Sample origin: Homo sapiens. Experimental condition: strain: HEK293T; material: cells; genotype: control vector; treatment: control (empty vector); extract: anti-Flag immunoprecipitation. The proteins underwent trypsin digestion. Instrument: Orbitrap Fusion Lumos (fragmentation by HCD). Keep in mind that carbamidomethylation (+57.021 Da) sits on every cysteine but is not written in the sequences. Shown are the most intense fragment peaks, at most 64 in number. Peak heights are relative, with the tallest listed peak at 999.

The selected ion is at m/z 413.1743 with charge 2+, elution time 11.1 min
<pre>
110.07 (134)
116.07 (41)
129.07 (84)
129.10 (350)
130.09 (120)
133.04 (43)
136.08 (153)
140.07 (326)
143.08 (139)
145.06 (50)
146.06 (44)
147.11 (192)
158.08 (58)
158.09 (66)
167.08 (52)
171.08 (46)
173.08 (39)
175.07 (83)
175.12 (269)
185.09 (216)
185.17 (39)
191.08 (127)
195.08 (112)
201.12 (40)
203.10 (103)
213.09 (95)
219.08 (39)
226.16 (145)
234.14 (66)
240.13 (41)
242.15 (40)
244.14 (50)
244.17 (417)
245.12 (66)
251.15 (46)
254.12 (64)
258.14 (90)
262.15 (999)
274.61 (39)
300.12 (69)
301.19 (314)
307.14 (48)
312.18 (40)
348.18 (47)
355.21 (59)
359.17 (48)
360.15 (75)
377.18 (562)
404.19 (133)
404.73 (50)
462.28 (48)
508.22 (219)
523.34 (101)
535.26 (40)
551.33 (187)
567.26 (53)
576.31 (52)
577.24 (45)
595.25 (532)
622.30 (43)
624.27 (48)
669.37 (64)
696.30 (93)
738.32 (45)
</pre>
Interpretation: ETSMDSR
Estimated confidence: 0.99
Mods: none | Monoisotopic mass: 824.3334 Da | Precursor error: +0.7 ppm | Matched intensity: 42% | Cleavages seen: 6 of 6 | Source protein: PC4 and SFRS1-interacting protein (PSIP1, O75475) | Precursor neutral mass: 824.334 Da | Order not fixed by the main ion series: none
Marked peaks: 262.15 [y2], 377.18 [y3], 595.25 [y5], 175.12 [y1], 508.22 [y4], 191.08 [SM-CO internal], 203.10 [a2], 213.09 [b2-H2O], 696.30 [y6], 360.15 [y3-NH3], 300.12 [b3-H2O], 158.09 [y1-NH3], 245.12 [y2-NH3], 244.14 [y2-H2O], 359.17 [y3-H2O], 577.24 [y5-H2O], 219.08 [SM internal]